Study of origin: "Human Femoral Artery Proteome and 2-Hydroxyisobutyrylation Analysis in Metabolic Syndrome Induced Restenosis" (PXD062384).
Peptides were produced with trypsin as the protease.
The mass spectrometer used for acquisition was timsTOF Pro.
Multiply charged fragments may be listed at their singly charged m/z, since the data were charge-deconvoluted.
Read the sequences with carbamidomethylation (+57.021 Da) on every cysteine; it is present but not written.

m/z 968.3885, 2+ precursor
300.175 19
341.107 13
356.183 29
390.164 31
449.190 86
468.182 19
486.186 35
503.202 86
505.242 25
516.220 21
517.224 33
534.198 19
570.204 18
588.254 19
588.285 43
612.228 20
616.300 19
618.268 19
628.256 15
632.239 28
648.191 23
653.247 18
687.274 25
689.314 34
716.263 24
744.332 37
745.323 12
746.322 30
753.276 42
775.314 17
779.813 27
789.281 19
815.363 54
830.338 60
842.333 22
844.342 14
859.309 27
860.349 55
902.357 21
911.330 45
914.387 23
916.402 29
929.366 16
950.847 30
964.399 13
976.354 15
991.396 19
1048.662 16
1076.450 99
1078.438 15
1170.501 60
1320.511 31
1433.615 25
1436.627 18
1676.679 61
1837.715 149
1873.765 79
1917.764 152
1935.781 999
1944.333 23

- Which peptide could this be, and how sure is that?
  1. VCQDIDECTAGTHNCR [98%]

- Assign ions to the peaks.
  precursor (1935.78); y_9 (1076.45); b_4 (503.20); y_3 (449.19); y_14 (1676.68); y_14-17^2 (830.34); b_7 (860.35); y_7 (815.36); y_6 (744.33); y_11 (1320.51); y_8 (916.40); y_12 (1433.62); b_7-18 (842.33)